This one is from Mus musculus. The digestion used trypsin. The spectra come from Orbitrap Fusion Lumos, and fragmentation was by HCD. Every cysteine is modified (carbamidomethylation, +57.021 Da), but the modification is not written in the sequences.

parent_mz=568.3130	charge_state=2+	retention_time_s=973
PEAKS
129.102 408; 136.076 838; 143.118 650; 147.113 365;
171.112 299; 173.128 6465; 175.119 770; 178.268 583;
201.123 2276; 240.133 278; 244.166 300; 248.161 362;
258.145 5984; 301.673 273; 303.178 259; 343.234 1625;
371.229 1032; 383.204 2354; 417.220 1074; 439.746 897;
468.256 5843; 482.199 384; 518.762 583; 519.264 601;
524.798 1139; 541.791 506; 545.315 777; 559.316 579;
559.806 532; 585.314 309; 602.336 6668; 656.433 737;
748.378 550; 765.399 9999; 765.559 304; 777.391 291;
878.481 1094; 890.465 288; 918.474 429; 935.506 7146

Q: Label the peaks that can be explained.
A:
175.119  y1
303.178  y2
417.220  y3
545.315  y4
602.336  y5
301.673  y5²⁺
765.399  y6
383.204  y6²⁺
878.481  y7
439.746  y7²⁺
935.506  y8
468.256  y8²⁺
524.798  y9²⁺
201.123  b2
258.145  b3
371.229  b4
585.314  y5-NH3
748.378  y6-NH3
918.474  y8-NH3
240.133  b3-H2O
173.128  a2
343.234  a4
559.806  precursor-NH3²⁺
143.118  LG-CO internal
171.112  LG internal
136.076  immonium Y

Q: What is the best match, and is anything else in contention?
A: SLGLYGKNQR
Certainty: 0.99
Also possible: -